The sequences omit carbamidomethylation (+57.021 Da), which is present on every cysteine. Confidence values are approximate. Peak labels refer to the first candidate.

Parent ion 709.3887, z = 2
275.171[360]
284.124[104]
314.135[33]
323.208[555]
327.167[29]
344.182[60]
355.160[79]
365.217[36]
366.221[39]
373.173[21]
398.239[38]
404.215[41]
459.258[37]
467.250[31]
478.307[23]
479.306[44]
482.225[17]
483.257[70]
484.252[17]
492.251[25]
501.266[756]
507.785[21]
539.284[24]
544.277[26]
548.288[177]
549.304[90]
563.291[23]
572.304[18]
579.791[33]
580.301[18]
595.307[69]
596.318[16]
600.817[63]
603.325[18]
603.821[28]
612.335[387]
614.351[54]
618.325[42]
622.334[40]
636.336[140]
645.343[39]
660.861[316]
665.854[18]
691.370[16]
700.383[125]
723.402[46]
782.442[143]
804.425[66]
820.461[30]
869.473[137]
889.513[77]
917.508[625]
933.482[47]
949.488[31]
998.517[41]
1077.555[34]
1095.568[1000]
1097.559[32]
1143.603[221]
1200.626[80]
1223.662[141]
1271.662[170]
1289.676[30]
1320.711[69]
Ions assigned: {"275.171": "y3 +GAK", "404.215": "y4 +E", "501.266": "y5 +P", "614.351": "y6 +L", "782.442": "y8 +PA", "869.473": "y9 +S", "998.517": "y10 +E", "1095.568": "y11 +P", "548.288": "y11^2", "1223.662": "y12 +K", "612.335": "y12^2", "1320.711": "y13 +P", "660.861": "y13^2", "323.208": "b3 +PPK", "549.304": "b5 +PE", "636.336": "b6 +S", "804.425": "b8 +PA", "917.508": "b9 +L", "459.258": "b9^2", "507.785": "b10^2 +P", "1143.603": "b11 +E", "572.304": "b11^2", "1200.626": "b12 +G", "600.817": "b12^2", "1271.662": "b13 +A", "483.257": "y5-H2O", "1077.555": "y11-H2O", "539.284": "y11-H2O^2", "603.325": "y12-H2O^2", "603.821": "y12-NH3^2", "618.325": "b6-H2O", "889.513": "a9", "700.383": "prec-H2O^2", "284.124": "PEG internal", "314.135": "PES internal", "355.160": "PEGA internal", "482.225": "PESPA internal", "595.307": "PESPAL internal"}
Rank 1: PPKPESPALPEGAK
ID confidence: 99%
Mods: none; Chemical formula: C64H104N16O20; Cleavages seen: 12 of 13; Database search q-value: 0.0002; Protein match: Uncharacterized protein (MXAN_0810, Q1DE50); Position in protein: 78-91; Termini: one end was not made by the enzyme

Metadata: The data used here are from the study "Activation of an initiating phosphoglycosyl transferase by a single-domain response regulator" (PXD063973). This one is from Myxococcus xanthus DK 1622. Sample details: strain: DK1622 background; material: cells. The protease here was trypsin. Fragmentation by HCD; spectra measured on Orbitrap Exploris 480.